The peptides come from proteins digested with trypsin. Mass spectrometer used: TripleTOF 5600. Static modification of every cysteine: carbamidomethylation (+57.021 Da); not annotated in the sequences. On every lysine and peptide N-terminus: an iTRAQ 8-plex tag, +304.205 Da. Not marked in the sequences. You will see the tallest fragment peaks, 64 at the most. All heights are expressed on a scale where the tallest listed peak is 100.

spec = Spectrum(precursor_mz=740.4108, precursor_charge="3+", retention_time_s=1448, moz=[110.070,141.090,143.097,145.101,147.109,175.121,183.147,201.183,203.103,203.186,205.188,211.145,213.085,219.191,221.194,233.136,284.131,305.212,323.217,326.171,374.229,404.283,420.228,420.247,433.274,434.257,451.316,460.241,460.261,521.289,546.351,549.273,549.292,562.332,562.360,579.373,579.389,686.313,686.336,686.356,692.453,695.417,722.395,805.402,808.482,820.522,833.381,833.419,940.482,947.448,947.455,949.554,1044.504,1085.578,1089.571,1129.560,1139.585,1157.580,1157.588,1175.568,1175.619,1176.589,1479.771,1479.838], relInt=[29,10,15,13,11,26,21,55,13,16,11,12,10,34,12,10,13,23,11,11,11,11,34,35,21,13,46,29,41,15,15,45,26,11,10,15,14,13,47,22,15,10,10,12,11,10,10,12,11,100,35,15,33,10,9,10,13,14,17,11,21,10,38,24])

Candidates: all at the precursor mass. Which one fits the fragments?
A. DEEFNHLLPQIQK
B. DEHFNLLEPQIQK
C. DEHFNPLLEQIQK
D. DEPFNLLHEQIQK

Chosen: C (DEHFNPLLEQIQK).

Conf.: 99%
Peak annotations: imm(H) = 110.070; tag ion = 305.212; b1 = 420.247; y1 = 451.316; a2 = 521.289; b2 = 549.273; y2-NH3 = 562.360; y2 = 579.373; b3 = 686.336; y3 = 692.453; y4 = 820.522; b4 = 833.419; b5 = 947.455; y5 = 949.554; b6 = 1044.504; b7-H2O = 1139.585; b7 = 1157.588